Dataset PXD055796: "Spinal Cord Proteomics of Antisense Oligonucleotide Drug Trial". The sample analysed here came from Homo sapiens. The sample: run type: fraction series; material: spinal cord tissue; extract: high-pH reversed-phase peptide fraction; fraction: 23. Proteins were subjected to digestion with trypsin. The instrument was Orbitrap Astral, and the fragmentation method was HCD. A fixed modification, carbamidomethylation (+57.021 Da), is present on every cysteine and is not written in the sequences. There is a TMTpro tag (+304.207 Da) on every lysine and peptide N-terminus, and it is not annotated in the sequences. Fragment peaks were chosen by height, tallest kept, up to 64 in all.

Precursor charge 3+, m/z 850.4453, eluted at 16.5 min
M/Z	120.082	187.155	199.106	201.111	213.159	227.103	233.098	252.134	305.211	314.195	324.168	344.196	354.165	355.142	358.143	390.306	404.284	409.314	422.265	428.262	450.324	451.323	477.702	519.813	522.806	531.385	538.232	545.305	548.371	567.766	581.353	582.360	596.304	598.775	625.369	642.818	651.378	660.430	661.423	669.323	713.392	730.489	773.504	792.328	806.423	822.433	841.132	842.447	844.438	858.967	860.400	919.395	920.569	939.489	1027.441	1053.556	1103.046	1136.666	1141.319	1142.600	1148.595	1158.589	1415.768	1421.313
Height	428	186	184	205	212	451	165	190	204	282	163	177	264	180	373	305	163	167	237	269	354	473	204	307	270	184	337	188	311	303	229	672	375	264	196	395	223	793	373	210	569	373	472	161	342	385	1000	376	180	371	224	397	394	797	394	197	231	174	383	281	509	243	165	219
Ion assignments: y1 = 451.323; y2 = 582.360; y3 = 713.392; y4 = 842.447; y5 = 939.489; y6 = 1053.556; b2 = 531.385; b3 = 660.430; b4 = 773.504; b5 = 920.569; b7 = 1136.666; y7-NH3²⁺ = 598.775; a1 = 390.306; precursor-H2O³⁺ = 844.438; internal PEM = 358.143; F immonium = 120.082
Potential peptides:
* LLELFTDLSCNPEMMK 99%
Formula: C100[13C]14H187N21[15N]4O33S3 | Calculated monoisotopic mass: 2548.3236 Da | Cleavages seen: 11 of 15 | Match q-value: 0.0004 | Stretches of unproven order: L1-L2, T6-D7, L8-C10